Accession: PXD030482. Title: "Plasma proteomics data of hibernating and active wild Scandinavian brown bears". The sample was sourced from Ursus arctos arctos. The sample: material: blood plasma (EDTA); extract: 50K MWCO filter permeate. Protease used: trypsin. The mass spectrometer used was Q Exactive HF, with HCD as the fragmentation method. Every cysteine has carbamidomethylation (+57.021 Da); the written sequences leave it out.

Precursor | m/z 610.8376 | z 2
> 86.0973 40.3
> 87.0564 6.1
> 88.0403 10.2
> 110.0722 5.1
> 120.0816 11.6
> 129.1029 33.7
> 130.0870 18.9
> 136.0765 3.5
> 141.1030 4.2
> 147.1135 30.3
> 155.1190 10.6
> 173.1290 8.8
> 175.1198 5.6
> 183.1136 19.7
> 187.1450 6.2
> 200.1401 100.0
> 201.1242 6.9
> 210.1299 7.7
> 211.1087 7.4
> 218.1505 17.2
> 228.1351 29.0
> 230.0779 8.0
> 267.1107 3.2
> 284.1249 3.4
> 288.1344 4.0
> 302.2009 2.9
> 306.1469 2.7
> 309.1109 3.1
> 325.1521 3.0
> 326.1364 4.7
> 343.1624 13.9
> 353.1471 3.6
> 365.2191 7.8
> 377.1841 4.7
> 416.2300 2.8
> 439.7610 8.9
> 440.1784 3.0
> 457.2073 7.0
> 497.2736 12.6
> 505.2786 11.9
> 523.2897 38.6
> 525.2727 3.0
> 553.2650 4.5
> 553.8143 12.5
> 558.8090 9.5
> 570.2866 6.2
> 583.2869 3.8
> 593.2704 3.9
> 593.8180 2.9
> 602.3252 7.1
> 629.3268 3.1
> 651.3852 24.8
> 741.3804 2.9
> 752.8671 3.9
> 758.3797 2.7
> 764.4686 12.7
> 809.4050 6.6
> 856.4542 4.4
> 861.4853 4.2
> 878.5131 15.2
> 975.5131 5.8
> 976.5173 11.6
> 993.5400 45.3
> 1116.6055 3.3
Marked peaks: 147.1135 = y(1) +K, 218.1505 = y(2) +A, 365.2191 = y(3) +F, 523.2897 = y(5) +GT, 651.3852 = y(6) +K, 764.4686 = y(7) +L, 878.5131 = y(8) +N, 439.7610 = y(8)++, 993.5400 = y(9) +D, 497.2736 = y(9)++, 553.8143 = y(10)++ +L, 228.1351 = b(2) +NL, 343.1624 = b(3) +D, 457.2073 = b(4) +N, 570.2866 = b(5) +L, 856.4542 = b(8) +KGT, 129.1029 = y(1)-H2O, 130.0870 = y(1)-NH3, 201.1242 = y(2)-NH3, 505.2786 = y(5)-H2O, 861.4853 = y(8)-NH3, 976.5173 = y(9)-NH3, 211.1087 = b(2)-NH3, 325.1521 = b(3)-H2O, 326.1364 = b(3)-NH3, 440.1784 = b(4)-NH3, 553.2650 = b(5)-NH3, 87.0564 = a(1), 200.1401 = a(2), 602.3252 = precursor-NH3++, 230.0779 = internal DN, 288.1344 = internal GTF-H2O, 306.1469 = internal GTF, 377.1841 = internal GTFA, 86.0973 = immonium L/I, 88.0403 = immonium D, 120.0816 = immonium F
Best candidate: NLDNLKGTFAK
Confidence in the match: confident, 99%
Close rivals: none found
Elemental formula: C54H89N15O17 | Calculated monoisotopic mass: 1219.6561 Da | Explained intensity: 81% | Bonds covered: 9 of 10 | Observed mass: 1219.661 Da | Order not fixed by the main ion series: G7-T8